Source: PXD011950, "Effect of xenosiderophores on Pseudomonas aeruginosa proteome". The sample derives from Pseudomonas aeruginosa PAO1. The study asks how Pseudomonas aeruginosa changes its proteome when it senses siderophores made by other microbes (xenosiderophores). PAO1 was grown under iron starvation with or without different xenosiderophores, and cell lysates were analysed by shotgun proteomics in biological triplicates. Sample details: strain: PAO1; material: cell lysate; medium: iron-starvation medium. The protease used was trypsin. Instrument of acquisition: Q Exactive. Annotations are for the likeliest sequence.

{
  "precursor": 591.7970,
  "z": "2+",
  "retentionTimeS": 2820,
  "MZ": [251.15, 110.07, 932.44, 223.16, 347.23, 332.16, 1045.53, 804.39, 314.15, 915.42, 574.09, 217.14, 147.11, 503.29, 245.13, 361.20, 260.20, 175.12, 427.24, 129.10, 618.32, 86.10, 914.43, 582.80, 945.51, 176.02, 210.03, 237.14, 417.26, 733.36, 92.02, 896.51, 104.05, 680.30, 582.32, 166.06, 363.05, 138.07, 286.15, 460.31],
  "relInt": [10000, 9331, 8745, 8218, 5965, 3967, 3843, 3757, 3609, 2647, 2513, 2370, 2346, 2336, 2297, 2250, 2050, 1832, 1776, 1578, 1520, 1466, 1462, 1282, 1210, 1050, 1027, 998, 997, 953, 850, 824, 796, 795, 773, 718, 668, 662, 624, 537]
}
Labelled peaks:
- 175.12: y1 +R
- 503.29: y4 +LSQ
- 618.32: y5 +D
- 733.36: y6 +D
- 804.39: y7 +A
- 932.44: y8 +Q
- 1045.53: y9 +L
- 251.15: b2 +HL
- 680.30: b6
- 286.15: y2-NH3
- 914.43: y8-H2O
- 915.42: y8-NH3
- 361.20: b3-H2O
- 223.16: a2
- 582.80: parent-H2O++
- 86.10: Imm-L/I
- 110.07: Imm-H
Best hit: HLQADDLSQR (prob. 0.99)
Modified residues: none | Elemental formula: C48H79N17O18 | Mass error: +0.5 ppm | Bonds covered: 7 of 9 | Source protein: Pyoverdine export ATP-binding/permease protein PvdT (pvdT, Q9I190) | Protein positions: 248-257 | Taxon: Pseudomonas aeruginosa | Precursor neutral mass: 1181.579 Da